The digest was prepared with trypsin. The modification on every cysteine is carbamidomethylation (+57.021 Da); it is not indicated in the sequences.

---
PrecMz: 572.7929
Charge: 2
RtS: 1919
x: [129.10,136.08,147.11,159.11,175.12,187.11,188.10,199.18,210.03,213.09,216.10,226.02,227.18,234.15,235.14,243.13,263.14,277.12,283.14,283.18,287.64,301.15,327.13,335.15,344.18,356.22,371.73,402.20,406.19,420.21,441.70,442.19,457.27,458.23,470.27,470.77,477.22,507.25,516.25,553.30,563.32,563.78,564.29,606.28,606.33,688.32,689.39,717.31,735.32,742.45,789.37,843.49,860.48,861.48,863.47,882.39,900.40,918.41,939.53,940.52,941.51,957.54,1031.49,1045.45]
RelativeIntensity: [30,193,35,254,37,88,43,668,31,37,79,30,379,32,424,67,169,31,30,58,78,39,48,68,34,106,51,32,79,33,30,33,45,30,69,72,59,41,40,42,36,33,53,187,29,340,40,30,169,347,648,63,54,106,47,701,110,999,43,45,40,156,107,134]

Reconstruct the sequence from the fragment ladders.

Precursor: m/z 572.7929; charge: 2+; neutral mass: 1143.571 Da.

y series from the C-terminal end, starting value H2O + H+ (19.018):
y1 175.12: +156.10 = R
y2 335.15: +160.03 = C(+57.02)
y3 406.19: +71.04 = A
y4 477.22: +71.03 = A
y6 688.32: +211.10 = possibly N + P (order not shown)
y7 789.37: +101.05 = T
y8 918.41: +129.04 = E
y9 1031.49: +113.08 = L/I
Gap between the last y ion and the whole peptide (MH+): 113.09 = L/I

The b ions, taken from the N-terminus, build up from a proton (1.007):
b2 227.18: +226.17 = a mass that would fit L/I + L/I
b3 356.22: +129.04 = E
b4 457.27: +101.05 = T

So far the sequence reads LLET{211.10}AACR, with masses in place of the unread parts. L is written for L/I.

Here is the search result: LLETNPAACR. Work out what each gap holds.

211.10 = NP (calculated 211.096)
Total: 1143.571 Da calculated, 1143.571 Da from the precursor.

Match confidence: very strong, 99%
Peaks accounted for: 175.12 y1, 188.10 internal TN-28, 199.18 a2, 216.10 internal TN, 227.18 b2, 243.13 internal LE, 287.64 y5^2, 335.15 y2, 344.18 internal LET, 356.22 b3, 406.19 y3, 442.19 internal ETNP, 457.27 b4, 458.23 internal LETN, 477.22 y4, 507.25 y9-18^2, 516.25 y9^2, 553.30 b5-18, 688.32 y6, 789.37 y7, 900.40 y8-18, 918.41 y8, 1031.49 y9
Probably mixed in: SVNTPVQTGIK/2 at m/z 572.32, with 147.11 y1, 187.11 b2, 301.15 b3, 402.20 b4, 742.45 y7, 843.49 y8, 957.54 y9